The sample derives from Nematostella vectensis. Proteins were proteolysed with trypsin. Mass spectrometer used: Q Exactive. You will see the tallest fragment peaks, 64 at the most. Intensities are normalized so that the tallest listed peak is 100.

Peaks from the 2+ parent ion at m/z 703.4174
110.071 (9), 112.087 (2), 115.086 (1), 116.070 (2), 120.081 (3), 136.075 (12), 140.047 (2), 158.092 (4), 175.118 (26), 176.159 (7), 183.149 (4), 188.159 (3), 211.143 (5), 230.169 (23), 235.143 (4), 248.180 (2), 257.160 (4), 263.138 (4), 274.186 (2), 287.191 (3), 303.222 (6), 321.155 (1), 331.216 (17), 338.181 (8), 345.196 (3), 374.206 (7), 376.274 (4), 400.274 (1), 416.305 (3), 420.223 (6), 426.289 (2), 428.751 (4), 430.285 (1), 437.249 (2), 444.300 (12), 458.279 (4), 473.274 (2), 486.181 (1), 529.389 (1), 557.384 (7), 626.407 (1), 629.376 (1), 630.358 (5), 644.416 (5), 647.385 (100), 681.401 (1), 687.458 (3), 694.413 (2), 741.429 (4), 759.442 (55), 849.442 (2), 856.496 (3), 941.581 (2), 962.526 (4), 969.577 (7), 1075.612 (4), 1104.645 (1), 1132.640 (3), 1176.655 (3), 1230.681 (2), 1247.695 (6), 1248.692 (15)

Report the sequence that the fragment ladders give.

The precursor appears at m/z 703.4174 with charge 2+; its neutral mass is 1404.820 Da.

y ladder (C-terminus first), start = water + proton (19.018):
y1 175.118: +156.100 = R
y2 274.186: +99.068 = V
y3 437.249: +163.063 = Y
y5 647.385: +210.136 = a gap, perhaps L/I + P
y7 849.442: +202.057 = a gap, perhaps D + S
y8 962.526: +113.084 = L/I
y9 1075.612: +113.086 = L/I
Gap from the last y ion to MH+: 330.22 = T with the terminal +229.16

The b series goes from the N-terminus, and its starting value is a proton (1.007):
b1 331.216: +330.209 = T with the terminal +229.16
b2 444.300: +113.084 = L/I
b3 557.384: +113.084 = L/I
b4 644.416: +87.032 = S
b5 759.442: +115.026 = D
b6 856.496: +97.054 = P
b7 969.577: +113.081 = L/I
b8 1132.640: +163.063 = Y
Going from the last b ion to the whole peptide (MH+ minus water): 255.18 = a gap, perhaps R + V

The peptide assignment is (+229.16)-TILSDPIYVR, for which the calculated mass is 1404.818 Da. Telling L from I takes more than these masses.

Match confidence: very high
Assigned peaks:
175.118  y1
274.186  y2
437.249  y3
647.385  y5
849.442  y7
962.526  y8
1075.612  y9
331.216  b1
444.300  b2
557.384  b3
644.416  b4
759.442  b5
856.496  b6
969.577  b7
1132.640  b8
158.092  y1-NH3
257.160  y2-NH3
420.223  y3-NH3
630.358  y5-NH3
426.289  b2-H2O
626.407  b4-H2O
741.429  b5-H2O
303.222  a1
416.305  a2
529.389  a3
941.581  a7
1104.645  a8
694.413  p-H2O 2+
183.149  PI-CO internal
211.143  PI internal
235.143  YV-CO internal
263.138  YV internal
374.206  PIY internal
473.274  PIYV internal
112.087  imm. R-NH3
136.075  imm. Y
230.169  cleaved tag